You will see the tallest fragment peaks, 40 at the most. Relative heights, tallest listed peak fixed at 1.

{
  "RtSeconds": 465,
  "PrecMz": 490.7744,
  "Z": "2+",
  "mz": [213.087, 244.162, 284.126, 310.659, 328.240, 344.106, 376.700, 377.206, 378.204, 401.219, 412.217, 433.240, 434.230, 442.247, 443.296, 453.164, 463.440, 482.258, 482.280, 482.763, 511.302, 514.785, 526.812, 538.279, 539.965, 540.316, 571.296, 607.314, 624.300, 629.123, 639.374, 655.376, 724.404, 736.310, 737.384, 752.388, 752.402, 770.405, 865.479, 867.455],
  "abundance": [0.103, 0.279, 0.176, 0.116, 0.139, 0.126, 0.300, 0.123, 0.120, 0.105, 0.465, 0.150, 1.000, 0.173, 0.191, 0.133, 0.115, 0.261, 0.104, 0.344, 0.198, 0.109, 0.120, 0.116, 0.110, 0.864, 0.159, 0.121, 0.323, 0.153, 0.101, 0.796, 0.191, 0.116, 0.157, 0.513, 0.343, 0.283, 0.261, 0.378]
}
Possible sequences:
  IPDPDAKKP, probability 99%
PTMs: none; Chemical formula: C44H73N11O14; Precursor mass error: +0.4 ppm; Bonds covered: 6 of 8; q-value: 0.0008; Measured neutral mass: 979.534 Da; Residues the ladder does not order: P4-D5, A6-K7
Marked peaks:
* 213.087 = int(PD)
* 244.162 = y2
* 376.700 = y7-H2O 2+
* 412.217 = int(PDAK)
* 433.240 = b8 2+
* 434.230 = y8 2+
* 443.296 = y4
* 482.258 = parent-NH3 2+
* 540.316 = y5-H2O
* 624.300 = int(PDPDAK)
* 655.376 = y6
* 737.384 = b7
* 752.388 = y7-H2O
* 770.405 = y7
* 865.479 = b8
* 867.455 = y8

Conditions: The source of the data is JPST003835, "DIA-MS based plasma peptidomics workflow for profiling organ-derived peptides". Source organism: Mus musculus. Recorded for this sample: material: pancreas; extract: endogenous peptide extract. Which protease was used? None; the peptides were measured undigested. Spectra from timsTOF HT.